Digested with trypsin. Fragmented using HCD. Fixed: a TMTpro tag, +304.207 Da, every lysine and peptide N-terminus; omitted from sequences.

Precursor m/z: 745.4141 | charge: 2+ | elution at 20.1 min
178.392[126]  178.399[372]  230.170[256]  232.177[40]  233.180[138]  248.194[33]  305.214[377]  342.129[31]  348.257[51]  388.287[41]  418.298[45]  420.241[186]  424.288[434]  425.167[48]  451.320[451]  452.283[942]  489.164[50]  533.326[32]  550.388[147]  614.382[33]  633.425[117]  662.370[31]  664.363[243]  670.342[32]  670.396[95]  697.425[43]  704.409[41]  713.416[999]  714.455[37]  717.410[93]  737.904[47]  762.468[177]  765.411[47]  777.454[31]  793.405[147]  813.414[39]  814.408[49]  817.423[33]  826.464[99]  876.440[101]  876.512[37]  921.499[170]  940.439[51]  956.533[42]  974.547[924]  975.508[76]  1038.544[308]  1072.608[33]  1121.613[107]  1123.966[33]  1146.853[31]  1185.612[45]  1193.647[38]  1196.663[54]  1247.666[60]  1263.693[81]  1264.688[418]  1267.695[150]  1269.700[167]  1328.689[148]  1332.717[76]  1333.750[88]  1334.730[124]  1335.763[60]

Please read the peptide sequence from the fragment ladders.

The neutral mass calculated from the precursor m/z 745.4141 and charge 2+ is 1488.814 Da.

y series read C-terminus first; origin at water plus a proton (19.018):
y1 451.320: +432.302 = K(+304.21)
y2 550.388: +99.068 = V
y3 697.425: +147.037 = M(+15.99)
y4 826.464: +129.039 = E
y6 1038.544: +212.080 = possibly D + P (order not shown)
Last y ion to whole peptide (MH+): 451.28 = F with the terminal +304.21

The b ions, taken from the N-terminus, build up from a proton (1.007):
b1 452.283: +451.276 = F with the terminal +304.21
b3 664.363: +212.080 = possibly D + P (order not shown)
b4 793.405: +129.042 = E
b5 940.439: +147.034 = M(+15.99)
Difference between MH+ less water and the last b ion: 531.37 = possibly K(+304.21) + V (order not shown)

Putting the steps together: F(212.080 Da)EM(ox)VK. This is not a full sequence.

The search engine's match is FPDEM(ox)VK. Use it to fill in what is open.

PD accounts for the 212.080 gap (calc. 212.080).
Peptide mass: 1488.814 Da (calculated).

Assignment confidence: high, 99%
Ions assigned:
  305.214 intact tag
  342.129 int PDE
  424.288 a1
  451.320 y1
  452.283 b1
  489.164 int PDEM(ox)
  550.388 y2
  633.425 y3-CH4SO
  664.363 b3
  697.425 y3
  713.416 precursor-CH4SO 2+
  762.468 y4-CH4SO
  765.411 a4
  793.405 b4
  826.464 y4
  876.440 b5-CH4SO
  940.439 b5
  974.547 y6-CH4SO
  975.508 b6-CH4SO
  1038.544 y6